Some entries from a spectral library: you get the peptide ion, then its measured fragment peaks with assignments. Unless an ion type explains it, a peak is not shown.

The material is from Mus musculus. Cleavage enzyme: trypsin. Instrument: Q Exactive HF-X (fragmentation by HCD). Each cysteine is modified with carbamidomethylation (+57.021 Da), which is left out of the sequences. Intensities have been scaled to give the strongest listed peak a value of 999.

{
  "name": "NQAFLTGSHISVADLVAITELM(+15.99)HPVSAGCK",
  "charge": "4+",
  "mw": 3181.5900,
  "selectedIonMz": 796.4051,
  "mz_values": [110.07,120.08,129.10,226.08,243.11,297.12,314.15,364.17,461.22,522.23,673.31,718.36,729.85,765.38,814.91,855.42,870.45,908.15,957.16,959.50,964.48,980.84,1002.46,1057.53,1115.54,1345.62],
  "intensity_values": [126,208,139,439,999,157,522,117,122,176,229,431,232,476,116,190,159,146,279,153,131,407,162,199,117,118],
  "ann": ["Imm-H","Imm-F","y1-H2O","b2-NH3","b2","b3-NH3","b3","y3","b4","y5","y12++","y7","y13++","y14++","y15++","y8","y25+++","y26+++","y27+++","b28+++","y18++","y28+++","y9","y20++","y10","y12"]
}
Confidence in the match: 0.99